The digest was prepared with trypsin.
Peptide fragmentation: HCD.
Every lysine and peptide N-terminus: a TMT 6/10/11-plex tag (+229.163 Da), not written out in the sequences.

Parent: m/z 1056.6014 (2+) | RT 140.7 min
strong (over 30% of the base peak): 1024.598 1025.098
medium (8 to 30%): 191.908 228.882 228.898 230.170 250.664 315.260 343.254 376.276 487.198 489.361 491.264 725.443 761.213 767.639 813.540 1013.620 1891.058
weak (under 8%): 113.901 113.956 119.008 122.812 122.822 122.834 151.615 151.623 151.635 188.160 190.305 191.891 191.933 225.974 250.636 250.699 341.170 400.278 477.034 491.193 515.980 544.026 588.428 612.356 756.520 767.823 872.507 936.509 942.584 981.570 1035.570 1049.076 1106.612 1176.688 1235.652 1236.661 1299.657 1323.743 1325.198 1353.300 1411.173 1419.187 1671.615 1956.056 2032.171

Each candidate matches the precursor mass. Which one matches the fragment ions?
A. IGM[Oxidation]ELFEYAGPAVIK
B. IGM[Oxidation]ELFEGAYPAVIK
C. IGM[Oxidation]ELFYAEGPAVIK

Best fit: C
Count of matched b and y ions: 11 for A, 9 for B and 13 for C.

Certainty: almost certain
Peaks accounted for: whole tag at 230.170 | a1 at 315.260 | b1 at 343.254 | y1 at 376.276 | b2 at 400.278 | y2 at 489.361 | y3 at 588.428 | b4-CH4SO at 612.356 | b5-CH4SO at 725.443 | y5 at 756.520 | y6 at 813.540 | b6-CH4SO at 872.507 | b6 at 936.509 | y7 at 942.584 | y8 at 1013.620 | p-CH4SO^2 at 1024.598 | p-CH4SO^2 13C at 1025.098 | b7-CH4SO at 1035.570 | b8-CH4SO at 1106.612 | y9 at 1176.688 | b9-CH4SO at 1235.652 | b9-CH4SO 13C at 1236.661 | b9 at 1299.657 | y10 at 1323.743